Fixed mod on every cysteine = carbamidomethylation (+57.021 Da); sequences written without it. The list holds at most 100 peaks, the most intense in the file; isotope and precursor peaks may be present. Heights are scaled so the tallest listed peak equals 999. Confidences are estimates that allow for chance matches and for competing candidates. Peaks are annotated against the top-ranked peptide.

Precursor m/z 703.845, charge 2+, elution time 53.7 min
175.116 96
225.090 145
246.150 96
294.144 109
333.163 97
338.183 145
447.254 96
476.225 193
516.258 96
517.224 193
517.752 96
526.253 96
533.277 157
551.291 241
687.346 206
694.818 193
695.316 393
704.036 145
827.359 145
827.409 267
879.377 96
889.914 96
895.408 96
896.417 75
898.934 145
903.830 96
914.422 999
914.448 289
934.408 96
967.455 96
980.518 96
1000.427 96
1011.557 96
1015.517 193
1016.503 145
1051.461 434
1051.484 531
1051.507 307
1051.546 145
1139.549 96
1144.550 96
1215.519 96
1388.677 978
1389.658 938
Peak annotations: y9 = 1051.507, y8 = 914.448, y7 = 827.409, y5 = 551.291, b4-NH3 = 476.225, y5-H2O = 533.277, b3-H2O = 338.183, y1 = 175.116, y9²⁺ = 526.253, b8-H2O = 895.408, b11-NH3 = 1215.519, b8-H2O M+1 = 896.417
Match: QNIHSFEGTFAR (confidence 90%)
Share of listed intensity explained: 22%
Backbone bonds with an ion: 5 of 11
Protein: Phospholipid-transporting ATPase (D915_003458, A0A4E0RFL8)
Protein positions: 241-252
Taxon: Fasciola hepatica

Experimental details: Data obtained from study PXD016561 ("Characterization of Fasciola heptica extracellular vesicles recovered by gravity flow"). In terms of species, the sample is from Fasciola hepatica. The digesting enzyme was trypsin.